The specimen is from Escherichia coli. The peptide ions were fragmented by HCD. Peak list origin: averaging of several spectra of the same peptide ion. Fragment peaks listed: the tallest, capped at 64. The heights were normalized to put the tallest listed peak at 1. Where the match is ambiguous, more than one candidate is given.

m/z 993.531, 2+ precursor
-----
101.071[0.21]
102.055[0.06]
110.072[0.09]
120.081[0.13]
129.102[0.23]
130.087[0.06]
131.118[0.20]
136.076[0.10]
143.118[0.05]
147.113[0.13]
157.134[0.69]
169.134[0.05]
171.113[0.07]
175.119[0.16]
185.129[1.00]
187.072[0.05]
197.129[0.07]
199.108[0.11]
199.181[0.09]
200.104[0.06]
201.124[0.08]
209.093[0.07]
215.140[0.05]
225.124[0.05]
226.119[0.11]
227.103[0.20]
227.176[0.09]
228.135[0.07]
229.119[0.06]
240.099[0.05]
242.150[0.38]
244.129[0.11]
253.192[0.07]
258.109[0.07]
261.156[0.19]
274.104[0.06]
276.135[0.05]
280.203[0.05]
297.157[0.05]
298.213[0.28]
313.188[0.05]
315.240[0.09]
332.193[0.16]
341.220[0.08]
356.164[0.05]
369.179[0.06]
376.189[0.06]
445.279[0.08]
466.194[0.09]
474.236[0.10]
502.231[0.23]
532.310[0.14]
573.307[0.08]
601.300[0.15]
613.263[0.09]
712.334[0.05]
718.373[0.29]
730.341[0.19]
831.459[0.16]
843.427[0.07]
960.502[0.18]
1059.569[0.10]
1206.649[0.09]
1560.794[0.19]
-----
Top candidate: AILQPEQFVEIGESLANK
How sure: 99%
Chemical formula: C89H144N22O29
Calculated mass: 1985.0470 Da
Bonds covered: 13 of 17
Taxon: Escherichia coli
Residues whose order the peaks leave open: A1-I2, P5-Q7, G12-E13
What each peak is: 101.071 is imm Q | 102.055 is imm E | 120.081 is imm F | 129.102 is y(1)-H2O | 130.087 is y(1)-NH3 | 143.118 is internal IG-CO | 147.113 is y(1) | 157.134 is a(2) | 171.113 is internal IG | 185.129 is b(2) | 187.072 is internal GE | 199.108 is internal PE-CO | 199.181 is internal IL-CO | 201.124 is internal SL | 209.093 is internal PE-H2O | 226.119 is internal QP | 227.103 is internal PE | 227.176 is internal IL | 229.119 is internal VE | 240.099 is internal EQ-H2O | 242.150 is internal LQ | 244.129 is y(2)-NH3 | 258.109 is internal EQ | 261.156 is y(2) | 274.104 is internal GES | 276.135 is internal QF | 280.203 is b(3)-H2O | 298.213 is b(3) | 332.193 is y(3) | 376.189 is internal FVE | 445.279 is y(4) | 502.231 is internal PEQF | 532.310 is y(5) | 601.300 is internal PEQFV | 718.373 is y(7) | 730.341 is internal PEQFVE | 831.459 is y(8) | 960.502 is y(9) | 1059.569 is y(10) | 1206.649 is y(11) | 1560.794 is y(14)